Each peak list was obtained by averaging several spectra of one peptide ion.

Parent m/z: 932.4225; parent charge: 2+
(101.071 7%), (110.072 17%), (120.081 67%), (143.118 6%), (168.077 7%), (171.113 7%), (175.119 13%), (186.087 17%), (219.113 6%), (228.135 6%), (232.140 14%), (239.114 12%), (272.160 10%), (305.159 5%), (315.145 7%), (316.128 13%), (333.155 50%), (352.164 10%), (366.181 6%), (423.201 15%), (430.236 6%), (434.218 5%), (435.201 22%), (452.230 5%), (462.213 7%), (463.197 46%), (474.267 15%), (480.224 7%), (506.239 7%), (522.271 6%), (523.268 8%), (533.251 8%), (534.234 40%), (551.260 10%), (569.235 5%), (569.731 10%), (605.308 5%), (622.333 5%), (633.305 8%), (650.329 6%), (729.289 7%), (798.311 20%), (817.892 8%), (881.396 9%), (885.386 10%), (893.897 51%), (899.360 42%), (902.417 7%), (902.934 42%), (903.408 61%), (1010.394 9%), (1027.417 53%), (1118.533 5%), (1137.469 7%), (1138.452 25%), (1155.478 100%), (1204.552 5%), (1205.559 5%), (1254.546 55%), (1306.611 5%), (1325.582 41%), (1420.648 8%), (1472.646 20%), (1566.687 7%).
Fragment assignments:
y1: 175.119
y2: 232.140
b2: 186.087
b3: 333.155
b4: 480.224
b5: 551.260
b6: 650.329
b2-H2O: 168.077
b3-H2O: 315.145
b3-NH3: 316.128
b4-H2O: 462.213
b4-NH3: 463.197
b5-H2O: 533.251
b5-NH3: 534.234
b6-NH3: 633.305
a1: 101.071
a3: 305.159
a4: 452.230
a5: 523.268
a6: 622.333
GFF internal: 352.164
FFA internal: 366.181
GFFA internal: 423.201
immonium H: 110.072
immonium F: 120.081
Ranking:
1) QGFFAVQQTCPHC(cam)QGR - 0.90
Modifications: carbamidomethylation on C13 | Formula: C79H118N26O23S2 | Calculated monoisotopic mass: 1862.8305 Da | Intensity explained: 35% | Source protein: Chaperone protein DnaJ (dnaJ, P08622) | Organism: Escherichia coli | Order not fixed by the main ion series: Q1-G2, Q7-Q14

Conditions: The sample under study is from Escherichia coli. Acquired with HCD fragmentation.